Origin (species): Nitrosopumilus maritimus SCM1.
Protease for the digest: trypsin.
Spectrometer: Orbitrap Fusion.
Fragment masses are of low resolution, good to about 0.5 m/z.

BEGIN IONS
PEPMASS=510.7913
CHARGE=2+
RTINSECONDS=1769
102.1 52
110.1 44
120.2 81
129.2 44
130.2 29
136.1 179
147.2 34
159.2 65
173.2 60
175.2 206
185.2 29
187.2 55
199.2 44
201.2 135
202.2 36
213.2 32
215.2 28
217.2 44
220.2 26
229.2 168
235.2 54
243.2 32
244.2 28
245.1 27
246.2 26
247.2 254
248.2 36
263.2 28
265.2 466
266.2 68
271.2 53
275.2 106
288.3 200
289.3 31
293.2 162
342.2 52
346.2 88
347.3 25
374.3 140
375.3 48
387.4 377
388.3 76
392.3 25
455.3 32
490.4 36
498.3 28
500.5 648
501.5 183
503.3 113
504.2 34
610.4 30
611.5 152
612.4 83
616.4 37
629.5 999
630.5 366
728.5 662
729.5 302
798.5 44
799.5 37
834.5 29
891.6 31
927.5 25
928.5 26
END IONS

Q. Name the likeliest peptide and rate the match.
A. EYVELVIR, probability 0.99

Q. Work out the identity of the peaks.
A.
y5	629.5
y6	728.5
y4	500.5
a2	265.2
y3	387.4
y5 M+1	630.5
y6 M+1	729.5
y1	175.2
y2	288.3
y4 M+1	501.5
imm. Y	136.1
b2	293.2
y5-H2O	611.5
b3-H2O	374.3
b4-H2O	503.3
b2-H2O	275.2
y3 M+1	388.3
y2-NH3	271.2
a1	102.1
b5-H2O	616.4
b4-H2O M+1	504.2
y7	891.6
b3	392.3

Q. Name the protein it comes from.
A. ferredoxin--NADP(+) reductase (Nmar_0253, A9A321), residues 68 to 75.

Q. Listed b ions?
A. b2 and b3.

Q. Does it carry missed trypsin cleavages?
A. None present.

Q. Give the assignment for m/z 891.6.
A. mz=891.6; ion=y7; description=the last 7 residues (YVELVIR), charge 1+